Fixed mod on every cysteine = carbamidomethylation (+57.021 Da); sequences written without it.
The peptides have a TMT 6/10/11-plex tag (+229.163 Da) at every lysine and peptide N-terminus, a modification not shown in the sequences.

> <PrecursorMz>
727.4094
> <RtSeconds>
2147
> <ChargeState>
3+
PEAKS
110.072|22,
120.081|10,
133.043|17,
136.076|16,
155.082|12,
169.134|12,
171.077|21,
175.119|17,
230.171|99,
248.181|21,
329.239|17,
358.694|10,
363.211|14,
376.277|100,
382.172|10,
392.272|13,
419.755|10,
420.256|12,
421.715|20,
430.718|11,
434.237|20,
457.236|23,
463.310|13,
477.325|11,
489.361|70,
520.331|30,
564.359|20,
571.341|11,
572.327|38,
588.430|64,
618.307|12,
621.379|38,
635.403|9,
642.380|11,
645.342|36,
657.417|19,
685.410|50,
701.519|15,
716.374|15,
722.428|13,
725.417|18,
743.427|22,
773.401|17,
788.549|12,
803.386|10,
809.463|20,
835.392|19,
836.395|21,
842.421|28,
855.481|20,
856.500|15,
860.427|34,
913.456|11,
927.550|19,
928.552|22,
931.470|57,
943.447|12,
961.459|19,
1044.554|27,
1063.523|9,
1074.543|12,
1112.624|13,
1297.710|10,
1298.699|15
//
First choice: VSNDAGSALCTSSIVIK (prob. 99%)
Modified residues: only the fixed ones
Chemical formula: C87[13C]8H164N22[15N]2O31S
Calculated mass: 2179.1924 Da
Error: +6.4 ppm
Explained intensity: 43%
Source protein: Titin (TTN, Q8WZ42)
Protein positions: 9251-9267
Precursor neutral mass: 2179.206 Da
Peak labels: [(133.043, "C(cam) immonium"), (230.171, "cleaved tag"), (329.239, "b1"), (376.277, "y1"), (489.361, "y2"), (588.430, "y3"), (645.342, "b4"), (701.519, "y4"), (716.374, "b5"), (773.401, "b6"), (788.549, "y5"), (842.421, "b7-18"), (860.427, "b7"), (913.456, "b8-18"), (931.470, "b8"), (1044.554, "b9")]

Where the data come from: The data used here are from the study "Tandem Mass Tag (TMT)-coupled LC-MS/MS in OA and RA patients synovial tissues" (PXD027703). The biological source of the sample is Homo sapiens. Recorded for this sample: run type: fraction series; material: synovial tissue; mixed groups: rheumatoid arthritis pools and osteoarthritis pools; extract: high pH reversed-phase peptide fraction. The protease here was trypsin. Instrument: Q Exactive (fragmentation by HCD).